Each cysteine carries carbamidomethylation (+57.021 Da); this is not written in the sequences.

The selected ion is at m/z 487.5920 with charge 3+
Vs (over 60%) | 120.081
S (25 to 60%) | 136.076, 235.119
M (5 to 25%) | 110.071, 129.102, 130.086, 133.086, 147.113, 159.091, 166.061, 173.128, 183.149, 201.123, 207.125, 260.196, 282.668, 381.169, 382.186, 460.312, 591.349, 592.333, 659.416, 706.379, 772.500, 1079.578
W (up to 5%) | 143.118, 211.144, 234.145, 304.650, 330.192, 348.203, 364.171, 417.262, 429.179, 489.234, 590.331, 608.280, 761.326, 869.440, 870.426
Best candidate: FPHPLYN(+0.98)MSLLK
Confidence: firm
Other possibilities: nothing close
PTMs: deamidation on N7; Calculated monoisotopic mass: 1459.7534 Da; Error: +0.6 ppm; Cleavages seen: 7 of 11; Species: Homo sapiens; Residues whose order the peaks leave open: F1-H3, P4-L5, S9-L10
Marked peaks:
H immonium	110.07
F immonium	120.08
y1-H2O	129.10
y1-NH3	130.09
Y immonium	136.08
y1	147.11
internal SL-CO	173.13
internal PL-CO	183.15
internal SL	201.12
internal PH-CO	207.13
internal PL	211.14
internal PH	235.12
y2	260.20
internal HPL	348.20
b3-H2O	364.17
b3	382.19
y4	460.31
internal PLYN(+0.98)	489.23
y5	591.35
y6	706.38
y7	869.44
y9	1079.58

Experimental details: organism=Homo sapiens. Sample details: material: seminal plasma. The technique used to fragment the peptides was HCD.